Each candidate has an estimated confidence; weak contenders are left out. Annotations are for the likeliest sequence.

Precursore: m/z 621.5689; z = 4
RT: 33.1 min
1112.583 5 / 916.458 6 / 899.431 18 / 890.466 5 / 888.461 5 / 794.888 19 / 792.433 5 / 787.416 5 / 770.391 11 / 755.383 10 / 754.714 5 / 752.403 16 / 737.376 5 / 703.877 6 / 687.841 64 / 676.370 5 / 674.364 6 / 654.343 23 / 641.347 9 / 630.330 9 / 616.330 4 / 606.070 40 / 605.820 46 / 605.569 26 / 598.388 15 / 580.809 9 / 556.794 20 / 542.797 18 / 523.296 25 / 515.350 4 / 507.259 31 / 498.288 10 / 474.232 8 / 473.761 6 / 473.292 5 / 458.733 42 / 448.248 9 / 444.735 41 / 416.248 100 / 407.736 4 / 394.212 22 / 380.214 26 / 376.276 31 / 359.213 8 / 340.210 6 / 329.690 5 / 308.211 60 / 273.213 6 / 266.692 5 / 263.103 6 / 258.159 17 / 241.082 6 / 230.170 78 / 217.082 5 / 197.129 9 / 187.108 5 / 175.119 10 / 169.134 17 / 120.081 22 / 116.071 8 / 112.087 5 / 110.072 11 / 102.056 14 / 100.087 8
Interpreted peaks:
416.25,y5-64^2
230.17,tag ion
687.84,b9^2
308.21,y3-64^2
605.82,p-64^4 13C
458.73,b5^2
606.07,p-64^4 13C2
376.28,y1
507.26,b6^2
605.57,p-64^4
394.21,b4^2
120.08,immonium F
556.79,b7^2
794.89,b11^2
899.43,b5-17
258.16,b2^2
102.06,immonium E
770.39,b4-17
498.29,b2-17
641.35,b3-17
630.33,b8^2
448.25,y5^2
359.21,b1
916.46,b5
340.21,y3^2
787.42,b4
737.38,b10^2
112.09,immonium R-17
888.46,a5
266.69,y2^2
1112.58,b7
329.69,b3^2
515.35,y2-17
Call: (+229.16)-ERE(+14.02)EEPVFDVDSEM(+15.99)RK(+229.16) (high)
PTMs: a TMT 6/10/11-plex tag on the N-terminus, methylation on E3, oxidation on M14 and a TMT 6/10/11-plex tag on K16 | Formula: C100[13C]8H173N25[15N]2O37S | Monoisotopic mass: 2482.2415 Da | Cleavages seen: 14 of 15 | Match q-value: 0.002 | Protein's organism: Mus musculus | Order not fixed by the main ion series: S12-E13

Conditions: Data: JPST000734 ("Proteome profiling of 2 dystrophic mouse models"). Sample: Mus musculus. Recorded for this sample: strain: C57BL/6 background; material: tibialis anterior muscle; health: mixed: healthy and Duchenne muscular dystrophy models; multiplexed genotypes: wild type, mdx, mdx52 (3 mice each); fraction: IEF fraction 39. Digestion of the proteins employed trypsin. Fragmentation was carried out by HCD, with Q Exactive as the instrument.